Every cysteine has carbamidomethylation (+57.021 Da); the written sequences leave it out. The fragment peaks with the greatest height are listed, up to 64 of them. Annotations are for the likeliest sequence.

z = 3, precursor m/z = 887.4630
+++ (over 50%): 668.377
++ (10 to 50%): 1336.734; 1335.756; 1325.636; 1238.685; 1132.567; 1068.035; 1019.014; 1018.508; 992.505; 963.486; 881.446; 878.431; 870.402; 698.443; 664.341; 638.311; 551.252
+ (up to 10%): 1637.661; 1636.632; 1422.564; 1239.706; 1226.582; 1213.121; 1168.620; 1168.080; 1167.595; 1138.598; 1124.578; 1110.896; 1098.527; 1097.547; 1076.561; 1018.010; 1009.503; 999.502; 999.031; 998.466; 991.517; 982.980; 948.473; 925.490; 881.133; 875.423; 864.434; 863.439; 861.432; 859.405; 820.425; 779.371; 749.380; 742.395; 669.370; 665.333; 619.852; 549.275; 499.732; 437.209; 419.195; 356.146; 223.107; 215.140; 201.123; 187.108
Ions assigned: {"y6+": 698.443, "y11+": 1238.685, "y11++": 619.852, "y12+": 1335.756, "y12++": 668.377, "b9+": 870.402, "b10+": 998.466, "b12+": 1226.582, "b13+": 1325.636, "precursor-H2O+++": 881.446, "PPQSLD internal": 638.311}
Suggested sequence: QEGPSSQGVQLDVPPQSLDPEVLLK
Conf.: 0.90
PTMs: none
Intensity explained: 33%
Order taken from the database: Q1-V9, L11-D12, P15-D19, P20-K25

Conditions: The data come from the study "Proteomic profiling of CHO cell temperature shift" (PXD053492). Sample organism: Cricetulus griseus. Experimental condition: strain: CHO-K1 (monoclonal antibody producing); material: cells; medium: SFM-II; treatment: temperature shift to 31 °C. Protease for the digest: trypsin. Measured on Orbitrap Eclipse (HCD).